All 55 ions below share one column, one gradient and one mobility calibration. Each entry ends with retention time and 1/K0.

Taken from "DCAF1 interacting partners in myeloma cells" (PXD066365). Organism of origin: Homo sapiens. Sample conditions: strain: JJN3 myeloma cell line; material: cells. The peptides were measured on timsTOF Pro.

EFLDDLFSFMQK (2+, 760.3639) RT 114.2 min; 1/K0 = 1.024
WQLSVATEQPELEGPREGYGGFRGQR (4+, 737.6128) RT 81.6 min; 1/K0 = 0.939
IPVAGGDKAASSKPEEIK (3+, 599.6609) RT 38.8 min; 1/K0 = 0.892
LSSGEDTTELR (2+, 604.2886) RT 39.7 min; 1/K0 = 0.872
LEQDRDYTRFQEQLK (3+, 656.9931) RT 55.2 min; 1/K0 = 0.876
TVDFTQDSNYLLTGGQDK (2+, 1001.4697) RT 87.1 min; 1/K0 = 1.133
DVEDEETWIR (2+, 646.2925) RT 71.8 min; 1/K0 = 0.909
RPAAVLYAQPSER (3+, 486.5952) RT 11.4 min; 1/K0 = 0.793
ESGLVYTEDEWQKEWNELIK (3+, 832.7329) RT 106.9 min; 1/K0 = 0.928
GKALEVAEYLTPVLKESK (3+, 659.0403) RT 84.5 min; 1/K0 = 0.920
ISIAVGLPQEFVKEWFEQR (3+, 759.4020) RT 111.0 min; 1/K0 = 0.937
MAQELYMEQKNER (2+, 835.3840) RT 43.3 min; 1/K0 = 1.079
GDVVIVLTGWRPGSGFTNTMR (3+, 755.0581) RT 97.3 min; 1/K0 = 0.907
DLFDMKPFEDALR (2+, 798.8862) RT 102.5 min; 1/K0 = 1.049
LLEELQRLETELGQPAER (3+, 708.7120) RT 100.1 min; 1/K0 = 0.877
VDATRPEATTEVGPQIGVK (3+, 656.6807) RT 57.9 min; 1/K0 = 0.837
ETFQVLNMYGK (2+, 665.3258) RT 81.3 min; 1/K0 = 0.935
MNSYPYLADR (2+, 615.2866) RT 58.2 min; 1/K0 = 0.874
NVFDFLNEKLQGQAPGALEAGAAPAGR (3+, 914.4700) RT 100.2 min; 1/K0 = 0.969
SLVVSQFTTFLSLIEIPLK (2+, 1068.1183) RT 119.0 min; 1/K0 = 1.235
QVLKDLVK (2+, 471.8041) RT 42.7 min; 1/K0 = 0.816
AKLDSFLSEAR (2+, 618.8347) RT 61.5 min; 1/K0 = 0.911
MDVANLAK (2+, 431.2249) RT 49.1 min; 1/K0 = 0.768
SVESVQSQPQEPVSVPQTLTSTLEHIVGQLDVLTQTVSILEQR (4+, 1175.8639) RT 119.1 min; 1/K0 = 1.203
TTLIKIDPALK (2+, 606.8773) RT 66.4 min; 1/K0 = 0.932
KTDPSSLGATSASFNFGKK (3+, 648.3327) RT 57.7 min; 1/K0 = 0.948
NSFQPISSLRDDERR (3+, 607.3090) RT 52.1 min; 1/K0 = 0.840
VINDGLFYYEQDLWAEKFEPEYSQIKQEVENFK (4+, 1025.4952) RT 111.5 min; 1/K0 = 1.102
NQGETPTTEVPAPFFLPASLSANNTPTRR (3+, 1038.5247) RT 96.8 min; 1/K0 = 1.017
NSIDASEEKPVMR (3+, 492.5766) RT 40.0 min; 1/K0 = 0.820
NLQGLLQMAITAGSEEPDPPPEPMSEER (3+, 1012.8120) RT 109.3 min; 1/K0 = 1.021
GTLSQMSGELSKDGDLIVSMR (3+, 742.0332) RT 94.6 min; 1/K0 = 0.985
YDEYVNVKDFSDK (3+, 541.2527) RT 63.8 min; 1/K0 = 0.814
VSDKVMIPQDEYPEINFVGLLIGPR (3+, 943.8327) RT 111.0 min; 1/K0 = 0.997
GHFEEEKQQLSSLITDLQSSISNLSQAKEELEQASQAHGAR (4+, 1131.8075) RT 109.2 min; 1/K0 = 1.135
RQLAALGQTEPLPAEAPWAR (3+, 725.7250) RT 84.6 min; 1/K0 = 0.850
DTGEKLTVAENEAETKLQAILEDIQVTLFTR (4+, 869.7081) RT 118.8 min; 1/K0 = 1.061
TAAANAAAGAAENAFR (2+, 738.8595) RT 61.1 min; 1/K0 = 0.972
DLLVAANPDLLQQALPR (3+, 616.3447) RT 92.1 min; 1/K0 = 0.824
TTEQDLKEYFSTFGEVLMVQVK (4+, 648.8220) RT 111.3 min; 1/K0 = 0.907
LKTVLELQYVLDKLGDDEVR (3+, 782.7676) RT 102.1 min; 1/K0 = 0.997
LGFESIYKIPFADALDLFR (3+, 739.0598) RT 115.3 min; 1/K0 = 0.920
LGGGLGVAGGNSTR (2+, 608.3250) RT 43.2 min; 1/K0 = 0.896
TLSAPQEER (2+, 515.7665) RT 33.3 min; 1/K0 = 0.814
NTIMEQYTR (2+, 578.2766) RT 49.6 min; 1/K0 = 0.869
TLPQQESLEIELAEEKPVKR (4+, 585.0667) RT 70.7 min; 1/K0 = 0.813
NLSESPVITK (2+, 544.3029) RT 45.3 min; 1/K0 = 0.849
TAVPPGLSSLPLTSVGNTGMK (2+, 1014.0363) RT 93.8 min; 1/K0 = 1.155
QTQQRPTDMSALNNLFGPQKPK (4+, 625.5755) RT 73.9 min; 1/K0 = 0.893
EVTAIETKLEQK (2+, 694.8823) RT 48.9 min; 1/K0 = 0.997
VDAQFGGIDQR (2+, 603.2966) RT 53.1 min; 1/K0 = 0.904
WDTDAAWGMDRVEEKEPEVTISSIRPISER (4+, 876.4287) RT 91.4 min; 1/K0 = 1.072
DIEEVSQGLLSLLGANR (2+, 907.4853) RT 114.5 min; 1/K0 = 1.093
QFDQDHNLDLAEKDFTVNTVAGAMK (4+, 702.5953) RT 89.4 min; 1/K0 = 0.945
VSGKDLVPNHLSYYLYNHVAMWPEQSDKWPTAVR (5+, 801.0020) RT 97.5 min; 1/K0 = 1.023